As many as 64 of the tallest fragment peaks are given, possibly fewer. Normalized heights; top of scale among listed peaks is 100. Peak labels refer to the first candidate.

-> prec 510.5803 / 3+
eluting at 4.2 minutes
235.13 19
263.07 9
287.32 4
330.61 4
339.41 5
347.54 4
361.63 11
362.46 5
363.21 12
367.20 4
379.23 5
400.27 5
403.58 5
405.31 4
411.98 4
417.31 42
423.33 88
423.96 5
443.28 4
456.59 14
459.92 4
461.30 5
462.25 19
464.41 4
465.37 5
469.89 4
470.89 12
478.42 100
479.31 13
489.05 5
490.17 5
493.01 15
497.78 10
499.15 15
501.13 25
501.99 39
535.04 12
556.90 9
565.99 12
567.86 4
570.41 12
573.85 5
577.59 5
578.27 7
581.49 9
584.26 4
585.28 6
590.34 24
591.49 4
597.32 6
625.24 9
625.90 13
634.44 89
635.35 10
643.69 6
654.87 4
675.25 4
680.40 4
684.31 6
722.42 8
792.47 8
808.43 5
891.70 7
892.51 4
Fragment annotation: a2 = 235.13, b2 = 263.07, b6(2+) or y6(2+) = 361.63, y3 = 363.21, b3 = 400.27, y11(3+) = 423.33, y12(3+) = 456.59, y4 = 462.25, b8(2+) = 470.89, b9(2+) = 535.04, y10-H2O(2+) = 556.90, y10(2+) = 565.99, b10(2+) = 584.26, b5 = 585.28, y5 = 590.34, y5 iso1 = 591.49, y11(2+) = 634.44, b6 = 722.42, y7 = 808.43
Suggested sequence: YVHNAHSMQVTSR
ID confidence: very strong, 99%
Modifications: none | Molecular formula: C64H100N22O20S | Calculated mass: 1528.7205 Da | Error: -0.9 ppm | Share of listed intensity explained: 44% | Cleavages seen: 8 of 12 | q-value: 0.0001 | Protein match: Mitochondrial RNA binding protein (Tb11.01.8620, Q381A0) | Position in protein: 503-515 | Protein's organism: Trypanosoma brucei | Residues the ladder does not order: N4-A5, S7-M8, T11-R13

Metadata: This sample is of Trypanosoma brucei brucei TREU927 origin. Sample conditions: strain: TREU927; material: affinity-purified mitoribosomal small subunit assembly intermediate. Proteolytic enzyme: trypsin. The spectra were recorded on LTQ Orbitrap Elite. Expect fragment mass errors of up to 0.5 m/z.